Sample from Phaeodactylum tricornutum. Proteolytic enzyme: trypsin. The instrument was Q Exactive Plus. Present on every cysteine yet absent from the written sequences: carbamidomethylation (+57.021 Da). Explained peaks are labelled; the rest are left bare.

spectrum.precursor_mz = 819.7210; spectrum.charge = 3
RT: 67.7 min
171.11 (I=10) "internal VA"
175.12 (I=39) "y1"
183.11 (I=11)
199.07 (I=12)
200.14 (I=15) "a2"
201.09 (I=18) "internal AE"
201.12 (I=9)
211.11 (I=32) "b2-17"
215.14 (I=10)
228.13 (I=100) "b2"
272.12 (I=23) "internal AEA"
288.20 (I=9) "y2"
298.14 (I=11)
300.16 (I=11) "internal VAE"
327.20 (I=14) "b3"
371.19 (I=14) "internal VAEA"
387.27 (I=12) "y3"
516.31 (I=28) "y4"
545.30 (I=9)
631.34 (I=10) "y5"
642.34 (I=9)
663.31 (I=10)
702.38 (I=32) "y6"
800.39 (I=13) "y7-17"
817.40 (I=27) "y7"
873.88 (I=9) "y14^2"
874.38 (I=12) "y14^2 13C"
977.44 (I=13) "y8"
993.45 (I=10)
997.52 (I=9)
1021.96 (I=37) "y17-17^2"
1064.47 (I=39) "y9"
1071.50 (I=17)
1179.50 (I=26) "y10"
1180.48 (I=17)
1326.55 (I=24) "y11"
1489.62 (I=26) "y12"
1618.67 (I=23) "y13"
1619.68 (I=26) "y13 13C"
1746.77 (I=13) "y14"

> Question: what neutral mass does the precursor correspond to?
The expression (m/z − 1.00728) × 3 evaluates to 2456.141 Da.

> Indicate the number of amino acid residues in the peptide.
21 residues.

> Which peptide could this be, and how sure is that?
VQVAEALKEYFDSCDADEVIR
Estimated probability: 90%
Close rivals: none in contention

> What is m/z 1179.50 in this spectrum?
The annotation at m/z 1179.50 is y10, which stands for the last 10 residues (DSCDADEVIR), charge 1+.

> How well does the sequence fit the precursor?
The error is -4.8 ppm relative to the theoretical m/z of 819.7249.

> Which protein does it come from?
MI domain-containing protein (PHATRDRAFT_50049, B7GCR5), residues 163 to 183.

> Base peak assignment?
The peak at m/z 228.13 is b2: the first 2 residues (VQ), charge 1+.